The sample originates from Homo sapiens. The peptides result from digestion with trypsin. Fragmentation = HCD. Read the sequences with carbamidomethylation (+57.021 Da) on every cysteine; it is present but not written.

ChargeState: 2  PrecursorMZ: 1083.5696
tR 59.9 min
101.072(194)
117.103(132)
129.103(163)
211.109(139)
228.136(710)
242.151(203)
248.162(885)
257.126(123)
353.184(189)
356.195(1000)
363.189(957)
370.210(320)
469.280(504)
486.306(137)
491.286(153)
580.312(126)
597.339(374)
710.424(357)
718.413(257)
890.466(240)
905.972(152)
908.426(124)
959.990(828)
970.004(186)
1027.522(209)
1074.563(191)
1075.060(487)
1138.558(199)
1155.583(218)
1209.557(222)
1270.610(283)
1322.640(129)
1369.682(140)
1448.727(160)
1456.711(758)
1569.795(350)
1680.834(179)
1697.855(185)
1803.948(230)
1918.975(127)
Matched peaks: 248.162 y2 +TK | 363.189 y3 +N[Deamidated] | 491.286 y4 +K | 718.413 y6 +NL | 890.466 y8 +GD | 1027.522 y9 +H | 1155.583 y10 +Q | 1270.610 y11 +D | 1369.682 y12 +V | 1456.711 y13 +S | 1569.795 y14 +I | 1697.855 y15 +Q | 905.972 y16 2+ +L | 970.004 y17 2+ +Q | 228.136 b2 +VQ | 356.195 b3 +Q | 469.280 b4 +L | 597.339 b5 +Q | 710.424 b6 +I | 1448.727 b13 | 1803.948 b16 +NLK | 1918.975 b17 +N[Deamidated] | 959.990 b17 2+ | 129.103 y1-H2O | 1138.558 y10-NH3 | 1680.834 y15-NH3 | 211.109 b2-NH3 | 580.312 b5-NH3 | 1074.563 p-H2O 2+ | 1075.060 p-NH3 2+ | 242.151 int(QL) | 257.126 int(QQ) | 370.210 int(QQL) | 101.072 Q immonium
ID: VQQLQISVDQHGDNLKN[Deamidated]TK
Match confidence: 99%
Calculated monoisotopic mass: 2165.1077 Da
Precursor mass error: +7.8 ppm
Intensity explained: 93%
Bonds covered: 14 of 18
Protein match: Keratin, type II cytoskeletal 4 (KRT4, P19013)
Measured neutral mass: 2165.125 Da
Order not fixed by the main ion series: V1-Q2, G12-D13, N14-L15, T18-K19